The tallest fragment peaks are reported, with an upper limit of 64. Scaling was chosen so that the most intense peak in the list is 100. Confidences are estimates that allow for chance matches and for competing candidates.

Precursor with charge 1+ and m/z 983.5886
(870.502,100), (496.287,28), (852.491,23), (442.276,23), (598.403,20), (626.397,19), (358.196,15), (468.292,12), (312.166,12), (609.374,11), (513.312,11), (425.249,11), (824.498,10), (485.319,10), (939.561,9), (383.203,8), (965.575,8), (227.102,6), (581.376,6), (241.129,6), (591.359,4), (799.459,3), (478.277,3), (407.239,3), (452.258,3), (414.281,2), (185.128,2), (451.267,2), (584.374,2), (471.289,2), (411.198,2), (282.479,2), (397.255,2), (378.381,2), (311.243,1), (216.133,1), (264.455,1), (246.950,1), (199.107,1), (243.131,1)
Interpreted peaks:
mz,ion
358.196,y3
799.459,y7
870.502,y8
185.128,b2
442.276,b4
513.312,b5
626.397,b6
852.491,b8
243.131,y2-H2O
425.249,b4-NH3
496.287,b5-NH3
609.374,b6-NH3
414.281,a4
485.319,a5
598.403,a6
824.498,a8
965.575,parent-H2O
199.107,int(PE-CO)
227.102,int(PE)
Best hit: LATRALPEL (confidence 0.50); or LATRAIPEL (confidence 0.50)
The sequence fits with Ile and with Leu.

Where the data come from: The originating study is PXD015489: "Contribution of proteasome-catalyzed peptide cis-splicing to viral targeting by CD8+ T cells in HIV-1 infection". The material is from Homo sapiens. Experimental condition: strain: CD4.221 HLA-C*03:03 transfectant; material: B cell line cells; treatment: HIV-1 NL4-3 infection; extract: HLA class I-bound peptides (W6/32 immunoprecipitation). Digestion enzyme: none used. Acquired on Orbitrap Fusion Lumos.